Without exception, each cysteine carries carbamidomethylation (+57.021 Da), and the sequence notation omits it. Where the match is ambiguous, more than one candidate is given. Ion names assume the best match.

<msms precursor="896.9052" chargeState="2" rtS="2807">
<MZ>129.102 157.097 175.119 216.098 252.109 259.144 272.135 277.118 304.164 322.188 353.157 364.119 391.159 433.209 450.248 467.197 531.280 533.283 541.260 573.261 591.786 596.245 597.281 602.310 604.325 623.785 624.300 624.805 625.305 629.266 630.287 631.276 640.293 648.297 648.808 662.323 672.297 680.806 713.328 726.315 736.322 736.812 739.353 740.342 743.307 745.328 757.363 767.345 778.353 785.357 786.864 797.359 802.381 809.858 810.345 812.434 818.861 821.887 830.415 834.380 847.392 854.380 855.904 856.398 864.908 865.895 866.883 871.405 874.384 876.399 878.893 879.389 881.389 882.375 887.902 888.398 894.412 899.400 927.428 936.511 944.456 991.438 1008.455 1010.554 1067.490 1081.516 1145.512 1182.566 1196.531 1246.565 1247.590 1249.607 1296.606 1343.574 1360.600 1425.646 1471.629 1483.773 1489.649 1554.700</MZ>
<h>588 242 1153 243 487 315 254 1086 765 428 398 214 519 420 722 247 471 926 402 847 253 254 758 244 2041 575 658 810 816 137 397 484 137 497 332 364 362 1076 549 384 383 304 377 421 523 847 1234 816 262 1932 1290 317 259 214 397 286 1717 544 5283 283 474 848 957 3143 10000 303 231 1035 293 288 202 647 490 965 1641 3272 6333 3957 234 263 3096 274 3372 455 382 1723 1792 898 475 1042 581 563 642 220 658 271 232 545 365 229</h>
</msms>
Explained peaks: y1 +R = 175.119, y2 +F = 322.188, y4 +GA = 450.248, y5 +M[+15.9949] = 597.281, y7 +AE = 797.359, y8 +P = 894.412, y9 +N = 1008.455, y10 +H = 1145.512, y10++ = 573.261, y11 +T = 1246.565, y11++ = 623.785, y12 +N = 1360.600, y12++ = 680.806, y13 +E = 1489.649, y13++ = 745.328, y14++ +F = 818.861, b2 +GV = 157.097, b3 +F = 304.164, b4 +E = 433.209, b6 +NT = 648.297, b7 +H = 785.357, b8 +N = 899.400, b10 +PA = 1067.490, b11 +E = 1196.531, b12 +M[+15.9949] = 1343.574, b14 +GA = 1471.629, b14++ = 736.322, b15++ +F = 809.858, y5-CH4SO = 533.283, y6-CH4SO = 662.323, y8-CH4SO = 830.415, y8-H2O = 876.399, y9-CH4SO = 944.456, y9-NH3 = 991.438, y10-CH4SO = 1081.516, y10-CH4SO++ = 541.260, y11-CH4SO = 1182.566, y11-CH4SO++ = 591.786, y12-CH4SO = 1296.606, y12-CH4SO++ = 648.808, y13-CH4SO = 1425.646, y13-CH4SO++ = 713.328, y13-NH3++ = 736.812, y14-CH4SO++ = 786.864, y14-NH3++ = 810.345, b6-H2O = 630.287, b6-NH3 = 631.276, b7-H2O = 767.345, b8-H2O = 881.389, b8-NH3 = 882.375, b15-CH4SO = 1554.700, a2 = 129.102, a7 = 757.363, a8 = 871.405, p-CH4SO++ = 864.908, p-H2O++ = 887.902, p-NH3++ = 888.398, int NT = 216.098, int HN = 252.109, int FE = 277.118, int NTH = 353.157, int FEN = 391.159, int NTHN = 467.197
Matches: {"GVFENTHNPAEM[+15.9949]GAFR": "99%"}
PTMs: oxidation on M12
Formula: C77H113N23O25S
Mass error: -2.2 ppm

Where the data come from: organism=Methylocystis hydrogenophila. Enzyme used for proteolysis: trypsin. Analysis was carried out on Q Exactive.